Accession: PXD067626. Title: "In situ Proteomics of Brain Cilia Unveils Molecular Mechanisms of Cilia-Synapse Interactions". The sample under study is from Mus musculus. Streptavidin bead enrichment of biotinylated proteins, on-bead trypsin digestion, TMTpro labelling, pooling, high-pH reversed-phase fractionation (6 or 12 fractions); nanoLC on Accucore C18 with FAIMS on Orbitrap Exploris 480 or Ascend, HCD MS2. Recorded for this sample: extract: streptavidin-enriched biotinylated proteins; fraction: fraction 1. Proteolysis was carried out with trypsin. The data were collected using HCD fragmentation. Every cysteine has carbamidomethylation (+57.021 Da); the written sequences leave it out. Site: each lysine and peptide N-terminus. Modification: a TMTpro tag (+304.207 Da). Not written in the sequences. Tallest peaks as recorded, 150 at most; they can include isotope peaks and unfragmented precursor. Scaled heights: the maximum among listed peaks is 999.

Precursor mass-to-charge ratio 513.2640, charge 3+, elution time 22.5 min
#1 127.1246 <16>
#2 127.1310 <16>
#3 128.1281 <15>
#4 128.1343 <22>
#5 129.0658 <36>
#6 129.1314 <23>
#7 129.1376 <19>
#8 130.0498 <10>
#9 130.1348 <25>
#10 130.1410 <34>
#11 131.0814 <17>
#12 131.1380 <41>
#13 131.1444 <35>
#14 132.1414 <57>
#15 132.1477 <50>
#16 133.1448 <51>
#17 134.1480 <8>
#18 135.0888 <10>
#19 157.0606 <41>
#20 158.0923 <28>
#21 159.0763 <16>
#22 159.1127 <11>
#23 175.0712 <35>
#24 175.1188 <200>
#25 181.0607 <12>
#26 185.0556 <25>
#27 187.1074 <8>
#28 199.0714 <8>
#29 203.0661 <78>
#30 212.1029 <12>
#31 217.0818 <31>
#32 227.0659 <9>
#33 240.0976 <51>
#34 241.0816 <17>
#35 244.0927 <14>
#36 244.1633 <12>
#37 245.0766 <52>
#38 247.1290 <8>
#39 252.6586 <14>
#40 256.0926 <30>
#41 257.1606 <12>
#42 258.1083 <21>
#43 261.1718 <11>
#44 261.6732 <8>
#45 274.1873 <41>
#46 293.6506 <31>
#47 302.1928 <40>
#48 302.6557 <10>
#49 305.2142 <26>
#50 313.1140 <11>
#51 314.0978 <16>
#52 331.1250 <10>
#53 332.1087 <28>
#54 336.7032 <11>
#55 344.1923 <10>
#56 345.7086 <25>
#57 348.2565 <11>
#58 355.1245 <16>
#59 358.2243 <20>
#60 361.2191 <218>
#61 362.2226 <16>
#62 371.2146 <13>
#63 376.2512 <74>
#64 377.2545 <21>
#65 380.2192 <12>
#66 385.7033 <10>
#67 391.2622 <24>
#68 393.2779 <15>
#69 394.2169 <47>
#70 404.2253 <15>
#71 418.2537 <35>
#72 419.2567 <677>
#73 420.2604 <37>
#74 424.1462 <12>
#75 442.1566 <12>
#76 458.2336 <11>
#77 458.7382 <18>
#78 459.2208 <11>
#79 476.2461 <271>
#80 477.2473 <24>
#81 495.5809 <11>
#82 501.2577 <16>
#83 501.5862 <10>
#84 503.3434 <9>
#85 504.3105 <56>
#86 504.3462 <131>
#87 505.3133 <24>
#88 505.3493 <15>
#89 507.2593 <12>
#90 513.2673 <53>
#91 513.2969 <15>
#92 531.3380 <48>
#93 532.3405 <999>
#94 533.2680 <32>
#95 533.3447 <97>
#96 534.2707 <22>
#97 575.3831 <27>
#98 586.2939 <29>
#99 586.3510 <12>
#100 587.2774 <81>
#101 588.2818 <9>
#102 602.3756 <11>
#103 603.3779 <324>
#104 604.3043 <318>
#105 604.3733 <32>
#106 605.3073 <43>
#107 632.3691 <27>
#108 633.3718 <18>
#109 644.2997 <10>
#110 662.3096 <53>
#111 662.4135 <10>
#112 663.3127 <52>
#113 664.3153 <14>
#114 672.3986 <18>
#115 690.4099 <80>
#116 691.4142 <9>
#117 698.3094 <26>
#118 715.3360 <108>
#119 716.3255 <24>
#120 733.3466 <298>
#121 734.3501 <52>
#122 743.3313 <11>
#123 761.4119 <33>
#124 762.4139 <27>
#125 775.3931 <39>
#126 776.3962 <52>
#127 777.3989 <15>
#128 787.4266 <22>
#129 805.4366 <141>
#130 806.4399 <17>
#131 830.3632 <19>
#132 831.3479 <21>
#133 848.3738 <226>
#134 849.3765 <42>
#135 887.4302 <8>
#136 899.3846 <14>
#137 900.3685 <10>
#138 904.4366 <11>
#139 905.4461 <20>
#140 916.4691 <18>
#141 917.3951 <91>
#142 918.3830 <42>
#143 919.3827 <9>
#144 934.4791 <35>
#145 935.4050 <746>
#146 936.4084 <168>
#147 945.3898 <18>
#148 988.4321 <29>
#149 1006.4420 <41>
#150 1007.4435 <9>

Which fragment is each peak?
175.1188 y(1), 274.1873 y(2), 361.2191 y(3), 476.2461 y(4), 604.3043 y(5), 302.6557 y(5)²⁺, 733.3466 y(6), 848.3738 y(7), 935.4050 y(8), 1006.4420 y(9), 419.2567 b(1), 532.3405 b(2), 603.3779 b(3), 690.4099 b(4), 805.4366 b(5), 934.4791 b(6), 158.0923 y(1)-NH3, 257.1606 y(2)-NH3, 344.1923 y(3)-NH3, 458.2336 y(4)-H2O, 459.2208 y(4)-NH3, 586.2939 y(5)-H2O, 587.2774 y(5)-NH3, 293.6506 y(5)-H2O²⁺, 715.3360 y(6)-H2O, 716.3255 y(6)-NH3, 830.3632 y(7)-H2O, 831.3479 y(7)-NH3, 917.3951 y(8)-H2O, 918.3830 y(8)-NH3, 988.4321 y(9)-H2O, 586.3510 b(3)-NH3, 672.3986 b(4)-H2O, 787.4266 b(5)-H2O, 916.4691 b(6)-H2O, 391.2622 a(1), 504.3462 a(2), 575.3831 a(3), 662.4135 a(4), 507.2593 precursor-H2O³⁺, 513.2673 precursor³⁺, 131.0814 int(AS-CO), 159.0763 int(AS), 159.1127 int(SV-CO), 175.0712 int(SD-CO), 185.0556 int(SD-H2O), 187.1074 int(SV), 203.0661 int(SD), 217.0818 int(DE-CO), 227.0659 int(DE-H2O), 240.0976 int(EQ-H2O), 244.0927 int(QD), 245.0766 int(DE), 258.1083 int(EQ), 313.1140 int(QDS-H2O), 314.0978 int(SDE-H2O), 331.1250 int(QDS), 332.1087 int(SDE), 305.2142 tag ion, 127.1246 reporter, 127.1310 reporter, 128.1281 reporter, 128.1343 reporter, 129.1314 reporter, 129.1376 reporter, 130.1348 reporter, 130.1410 reporter, 131.1380 reporter, 131.1444 reporter, 132.1414 reporter, 132.1477 reporter, 133.1448 reporter, 134.1480 reporter, 362.2226 y(3)+i, 420.2604 b(1)+i, 477.2473 y(4)+i, 505.3493 a(2)+i, 533.3447 b(2)+i, 588.2818 y(5)-NH3+i, 605.3073 y(5)+i, 691.4142 b(4)+i, 734.3501 y(6)+i, 806.4399 b(5)+i, 849.3765 y(7)+i, 919.3827 y(8)-NH3+i, 936.4084 y(8)+i, 1007.4435 y(9)+i

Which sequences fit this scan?
NLASDEQDSVR
P(correct): 99%

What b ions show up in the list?
b1, b2, b3, b4, b5 and b6.

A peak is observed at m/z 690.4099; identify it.
m/z 690.4099 is due to b(4), that is, the first 4 residues (NLAS), charge 1+.